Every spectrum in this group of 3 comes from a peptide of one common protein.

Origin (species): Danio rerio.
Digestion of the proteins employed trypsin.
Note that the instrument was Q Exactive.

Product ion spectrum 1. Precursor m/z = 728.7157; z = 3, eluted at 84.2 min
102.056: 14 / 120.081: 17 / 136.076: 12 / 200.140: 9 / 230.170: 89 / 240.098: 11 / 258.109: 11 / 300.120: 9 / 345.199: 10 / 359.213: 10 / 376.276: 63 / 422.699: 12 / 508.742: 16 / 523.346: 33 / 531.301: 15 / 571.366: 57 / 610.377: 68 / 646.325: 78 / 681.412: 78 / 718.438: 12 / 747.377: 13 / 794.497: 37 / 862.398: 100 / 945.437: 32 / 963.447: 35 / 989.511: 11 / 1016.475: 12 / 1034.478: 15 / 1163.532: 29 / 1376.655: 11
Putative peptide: [TMT6plex]-ETADTDTAEQVIASFK[TMT6plex]
Confidence in the match: 99%
Annotated peaks: 376.276 [y1], 523.346 [y2], 610.377 [y3], 681.412 [y4], 794.497 [y5], 359.213 [b1], 531.301 [b3], 646.325 [b4], 747.377 [b5], 862.398 [b6], 963.447 [b7], 1034.478 [b8], 1163.532 [b9], 945.437 [b7-18], 1016.475 [b8-18], 240.098 [int. EQ-18], 258.109 [int. EQ], 102.056 [immonium E], 120.081 [immonium F], 230.170 [whole tag]

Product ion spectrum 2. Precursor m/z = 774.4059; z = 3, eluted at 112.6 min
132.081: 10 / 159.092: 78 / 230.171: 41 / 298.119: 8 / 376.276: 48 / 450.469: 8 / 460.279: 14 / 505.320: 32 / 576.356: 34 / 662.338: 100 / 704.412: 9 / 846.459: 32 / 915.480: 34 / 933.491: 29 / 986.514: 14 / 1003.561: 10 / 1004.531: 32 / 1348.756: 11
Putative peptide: [TMT6plex]-MVSDIASAWQGLEQAEK[TMT6plex]
Confidence in the match: 99%
Annotated peaks: 376.276 [y1], 505.320 [y2], 576.356 [y3], 704.412 [y4], 1003.561 [y7], 460.279 [b2], 662.338 [b4], 846.459 [b6], 933.491 [b7], 1004.531 [b8], 915.480 [b7-18], 986.514 [b8-18], 159.092 [immonium W], 230.171 [whole tag]

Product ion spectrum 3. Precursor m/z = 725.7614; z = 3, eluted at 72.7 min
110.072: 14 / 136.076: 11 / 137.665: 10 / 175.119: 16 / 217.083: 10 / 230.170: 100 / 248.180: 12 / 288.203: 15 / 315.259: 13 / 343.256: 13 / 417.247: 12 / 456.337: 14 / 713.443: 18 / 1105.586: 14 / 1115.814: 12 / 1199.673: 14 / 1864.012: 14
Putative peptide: [TMT6plex]-ILAADK[TMT6plex]PYILSDELR
Confidence in the match: 99%
Annotated peaks: 175.119 [y1], 288.203 [y2], 417.247 [y3], 1105.586 [y9], 343.256 [b1], 456.337 [b2], 713.443 [b5], 315.259 [a1], 136.076 [immonium Y], 230.170 [whole tag]

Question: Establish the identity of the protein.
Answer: Actinin, alpha 2 (actn2b, Q2YDR5).

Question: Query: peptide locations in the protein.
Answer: MVSDIASAWQGLEQAEK (368-384), ETADTDTAEQVIASFK (822-837), ILAADKPYILSDELR (838-852).

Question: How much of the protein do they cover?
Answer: Out of 895 residues, 48; that is 5%.